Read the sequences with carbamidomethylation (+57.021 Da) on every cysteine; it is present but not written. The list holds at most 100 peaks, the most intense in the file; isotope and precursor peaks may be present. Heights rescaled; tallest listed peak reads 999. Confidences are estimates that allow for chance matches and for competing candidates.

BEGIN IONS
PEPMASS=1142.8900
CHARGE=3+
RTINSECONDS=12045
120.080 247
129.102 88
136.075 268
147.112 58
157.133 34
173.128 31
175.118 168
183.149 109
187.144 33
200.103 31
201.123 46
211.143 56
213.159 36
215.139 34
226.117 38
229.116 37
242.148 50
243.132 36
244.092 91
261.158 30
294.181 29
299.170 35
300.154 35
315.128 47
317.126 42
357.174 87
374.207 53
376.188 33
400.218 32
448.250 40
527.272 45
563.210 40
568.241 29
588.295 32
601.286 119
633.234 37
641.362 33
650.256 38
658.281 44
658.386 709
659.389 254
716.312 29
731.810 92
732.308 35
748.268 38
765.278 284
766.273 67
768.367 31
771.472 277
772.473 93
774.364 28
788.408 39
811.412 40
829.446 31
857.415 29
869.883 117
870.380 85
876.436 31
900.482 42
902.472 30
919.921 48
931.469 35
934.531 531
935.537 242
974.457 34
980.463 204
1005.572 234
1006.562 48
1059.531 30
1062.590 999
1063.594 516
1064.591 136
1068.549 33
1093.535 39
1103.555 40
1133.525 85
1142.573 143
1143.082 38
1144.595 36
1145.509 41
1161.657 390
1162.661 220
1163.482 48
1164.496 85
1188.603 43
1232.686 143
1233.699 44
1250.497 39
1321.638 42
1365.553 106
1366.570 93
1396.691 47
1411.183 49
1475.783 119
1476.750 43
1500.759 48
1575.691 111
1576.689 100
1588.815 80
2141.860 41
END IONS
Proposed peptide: MANEGFDPSTLSDPLYVLDQ[+0.9840]AVGAYLPLTTAR (prob. 0.60); alternatively MANEGFDPSTLSDPLYVLDQAVGAYLPLTTAR at M+1 (prob. 0.35)
The extra dalton could be deamidation or an isotope peak.
Protein match: Long-chain fatty acid transport protein 3 (SLC27A3, Q5K4L6); Position in protein: 641-672; Precursor neutral mass: 3425.648 Da
Fragment matches (first sequence): y(1) 175.118, y(4) 448.250, y(6) 658.386, y(7) 771.472, y(8) 934.531, y(9) 1005.572, y(10) 1062.590, y(11) 1161.657, y(12) 1232.686, y(14) 1476.750, b(3) 317.126, b(6) 650.256, b(7) 765.278, b(13) 1365.553, b(15) 1575.691, y(6)-NH3 641.362, b(6)-NH3 633.234, internal LS-CO 173.128, internal PL-CO 183.149, internal TL-CO 187.144, internal LS 201.123, internal PL 211.143, internal VL 213.159, internal TL 215.139, internal LD 229.116, internal NE 244.092, internal AVGA 299.170, internal Q[+0.9840]AV 300.154, internal ANE 315.128, internal Q[+0.9840]AVG 357.174, internal PLY 374.207, immonium F 120.080, immonium Y 136.075, y(6) M+1 659.389, y(7) M+1 772.473, y(8) M+1 935.537, y(10) M+1 1063.594, y(10) M+2 1064.591, y(11) M+1 1162.661, y(12) M+1 1233.699, b(15) M+1 1576.689

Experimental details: The sample material stems from Homo sapiens. Sample details: run type: fraction series; strain: HEK293; material: cells; dose: 1 mg peptide; fraction: 01. The digesting enzyme was trypsin. Fragmentation mode: HCD.